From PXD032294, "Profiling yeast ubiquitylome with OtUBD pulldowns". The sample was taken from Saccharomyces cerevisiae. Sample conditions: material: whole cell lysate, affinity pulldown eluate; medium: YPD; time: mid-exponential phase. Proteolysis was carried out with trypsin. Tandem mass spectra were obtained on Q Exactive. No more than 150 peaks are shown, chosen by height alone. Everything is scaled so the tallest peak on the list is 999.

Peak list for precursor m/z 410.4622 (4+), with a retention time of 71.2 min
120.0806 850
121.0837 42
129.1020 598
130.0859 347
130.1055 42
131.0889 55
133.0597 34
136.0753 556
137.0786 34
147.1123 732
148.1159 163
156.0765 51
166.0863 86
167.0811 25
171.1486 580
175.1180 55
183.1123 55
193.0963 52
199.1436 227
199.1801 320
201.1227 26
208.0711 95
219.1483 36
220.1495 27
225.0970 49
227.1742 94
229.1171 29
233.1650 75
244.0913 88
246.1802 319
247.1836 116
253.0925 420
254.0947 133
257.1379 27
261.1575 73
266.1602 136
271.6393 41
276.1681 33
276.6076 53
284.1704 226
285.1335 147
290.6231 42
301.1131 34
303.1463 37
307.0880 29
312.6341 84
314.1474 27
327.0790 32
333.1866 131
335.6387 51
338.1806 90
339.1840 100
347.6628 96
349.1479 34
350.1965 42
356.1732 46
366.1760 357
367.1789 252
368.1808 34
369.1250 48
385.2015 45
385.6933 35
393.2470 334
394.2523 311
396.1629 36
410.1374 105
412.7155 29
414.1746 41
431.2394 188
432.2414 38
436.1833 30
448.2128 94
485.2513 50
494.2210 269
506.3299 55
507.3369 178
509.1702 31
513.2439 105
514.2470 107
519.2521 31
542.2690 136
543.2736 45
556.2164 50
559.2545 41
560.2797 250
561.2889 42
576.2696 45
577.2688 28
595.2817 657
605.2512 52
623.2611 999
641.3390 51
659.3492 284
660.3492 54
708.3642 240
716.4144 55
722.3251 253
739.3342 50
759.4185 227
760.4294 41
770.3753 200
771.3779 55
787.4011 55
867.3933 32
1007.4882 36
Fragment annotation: 147.1123 = y1 +K, 284.1704 = y2 +H, 431.2394 = y3 +F, 560.2797 = y4 +E, 659.3492 = y5 +V, 787.4011 = y6 +Q, 1007.4882 = y8 +GY, 261.1575 = b2 +IF, 129.1020 = y1-H2O, 130.0859 = y1-NH3, 266.1602 = y2-H2O, 542.2690 = y4-H2O, 271.6393 = y4-H2O++, 641.3390 = y5-H2O, 770.3753 = y6-NH3, 385.2015 = y6-H2O++, 385.6933 = y6-NH3++, 233.1650 = a2, 301.1131 = internal DQG, 349.1479 = internal QGY, 396.1629 = internal EFH-H2O, 414.1746 = internal EFH, 513.2439 = internal VEFH, 519.2521 = internal FKDQ, 120.0806 = immonium F, 136.0753 = immonium Y, 121.0837 = immonium F isotope, 130.1055 = y1-H2O isotope, 131.0889 = y1-NH3 isotope, 137.0786 = immonium Y isotope, 148.1159 = y1 isotope, 432.2414 = y3 isotope, 543.2736 = y4-H2O isotope, 660.3492 = y5 isotope, 771.3779 = y6-NH3 isotope
ID: IFKDQGYQVEFHK
Match probability: 99%
Not ruled out: none found
Modified residues: none | Formula: C77H111N19O21 | Monoisotopic mass: 1637.8202 Da | Explained intensity: 39% | Backbone bonds with an ion: 8 of 12 | Organism: Saccharomyces cerevisiae | Residues whose order the peaks leave open: I1-F2, K3-Q5, G6-Y7
Likely interfering peptide: ILFDSAR, charge 2, m/z 411.23; its peaks: 175.1180 = y1, 227.1742 = b2, 333.1866 = y3, 448.2128 = y4, 595.2817 = y5, 708.3642 = y6